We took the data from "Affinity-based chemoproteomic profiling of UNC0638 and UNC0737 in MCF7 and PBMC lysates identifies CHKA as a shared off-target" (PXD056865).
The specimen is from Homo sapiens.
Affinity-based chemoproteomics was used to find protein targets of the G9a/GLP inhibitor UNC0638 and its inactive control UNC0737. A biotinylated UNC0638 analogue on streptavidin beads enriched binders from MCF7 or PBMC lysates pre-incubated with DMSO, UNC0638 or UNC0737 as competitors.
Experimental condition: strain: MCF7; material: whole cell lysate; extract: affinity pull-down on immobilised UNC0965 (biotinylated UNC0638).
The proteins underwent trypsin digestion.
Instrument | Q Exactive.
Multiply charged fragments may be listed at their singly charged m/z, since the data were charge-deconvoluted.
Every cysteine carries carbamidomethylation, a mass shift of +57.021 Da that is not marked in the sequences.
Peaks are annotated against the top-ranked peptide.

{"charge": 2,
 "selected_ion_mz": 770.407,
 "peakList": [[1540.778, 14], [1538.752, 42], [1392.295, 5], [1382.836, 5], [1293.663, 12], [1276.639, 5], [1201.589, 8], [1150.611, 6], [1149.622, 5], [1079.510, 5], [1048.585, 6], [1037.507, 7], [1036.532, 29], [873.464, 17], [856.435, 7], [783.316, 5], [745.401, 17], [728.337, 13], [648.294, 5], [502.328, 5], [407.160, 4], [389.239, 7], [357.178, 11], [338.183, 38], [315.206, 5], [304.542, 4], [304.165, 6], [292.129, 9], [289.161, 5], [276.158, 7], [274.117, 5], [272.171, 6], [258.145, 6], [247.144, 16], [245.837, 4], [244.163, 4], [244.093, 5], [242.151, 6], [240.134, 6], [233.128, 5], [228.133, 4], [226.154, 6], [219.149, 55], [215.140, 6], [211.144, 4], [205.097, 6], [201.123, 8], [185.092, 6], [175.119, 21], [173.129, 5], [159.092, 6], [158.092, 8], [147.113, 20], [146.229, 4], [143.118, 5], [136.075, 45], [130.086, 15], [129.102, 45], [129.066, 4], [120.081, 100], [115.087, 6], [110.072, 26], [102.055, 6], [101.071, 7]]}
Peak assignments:
  147.11 y1 +K
  276.16 y2 +E
  389.24 y3 +L
  502.33 y4 +I
  745.40 y6 +DQ
  873.46 y7 +Q
  1036.53 y8 +Y
  1149.62 y9 +L
  1293.66 y11 +GS
  247.14 b2 +VF
  304.17 b3 +G
  129.10 y1-H2O
  130.09 y1-NH3
  258.15 y2-H2O
  856.44 y7-NH3
  1276.64 y11-NH3
  219.15 a2
  173.13 int SL-CO
  201.12 int SL
  205.10 int FG
  242.15 int QI
  244.09 int QD
  292.13 int YQ
  357.18 int DQI
  101.07 Imm-Q
  102.06 Imm-E
  120.08 Imm-F
  136.08 Imm-Y
Peptide call: VFGSLYQDQILEK (99%)
PTMs: none
Molecular formula: C71H110N16O22
Theoretical neutral mass: 1538.7981 Da
Cleavages seen: 10 of 12
Protein match: Tubulin epsilon chain (TUBE1, Q9UJT0)
Residues: 115-127
Order taken from the database: V1-F2, D8-Q9